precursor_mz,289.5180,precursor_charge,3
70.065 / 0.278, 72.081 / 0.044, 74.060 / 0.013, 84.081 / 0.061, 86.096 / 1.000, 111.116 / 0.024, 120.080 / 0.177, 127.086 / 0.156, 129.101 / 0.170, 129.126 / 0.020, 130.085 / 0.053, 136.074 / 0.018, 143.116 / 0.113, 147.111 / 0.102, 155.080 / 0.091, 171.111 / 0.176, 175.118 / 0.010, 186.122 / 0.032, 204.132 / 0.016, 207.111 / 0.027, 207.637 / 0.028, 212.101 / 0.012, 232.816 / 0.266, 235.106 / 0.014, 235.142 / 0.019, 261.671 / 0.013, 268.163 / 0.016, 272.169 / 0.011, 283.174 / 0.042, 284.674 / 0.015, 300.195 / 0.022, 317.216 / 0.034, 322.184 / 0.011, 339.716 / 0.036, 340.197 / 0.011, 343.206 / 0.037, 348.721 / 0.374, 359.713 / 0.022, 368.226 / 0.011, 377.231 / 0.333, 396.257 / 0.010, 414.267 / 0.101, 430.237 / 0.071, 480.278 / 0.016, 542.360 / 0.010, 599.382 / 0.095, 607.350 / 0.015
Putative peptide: LGPGKPGLK
How sure: confident, 99%
PTMs: none | Theoretical neutral mass: 865.5385 Da | Share of listed intensity explained: 86% | Bond coverage: 8 of 8 | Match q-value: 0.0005 | Protein: Survival motor neuron protein (SMN1, Q16637) | Species: Homo sapiens | Observed mass: 865.532 Da | Residues the ladder does not order: none
Assigned peaks:
mz,ion
70.065,Imm-P
74.060,y1^2+
84.081,Imm-K-NH3
86.096,Imm-L/I
127.086,int GP-CO
129.101,y1-H2O
130.085,y1-NH3
143.116,a2
147.111,y1
155.080,int GP
171.111,b2
186.122,int GK
207.637,y4^2+
212.101,int GPG
232.816,y7^3+
268.163,b3
283.174,int PGK
300.195,y6^2+
317.216,y3
340.197,int GPGK
348.721,y7^2+
377.231,y8^2+
396.257,y4-H2O
414.267,y4
542.360,y5
599.382,y6
607.350,b7

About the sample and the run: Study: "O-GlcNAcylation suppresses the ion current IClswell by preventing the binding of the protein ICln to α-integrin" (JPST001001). Source species: Homo sapiens. Cleavage enzyme: trypsin. For these measurements the instrument was Q Exactive.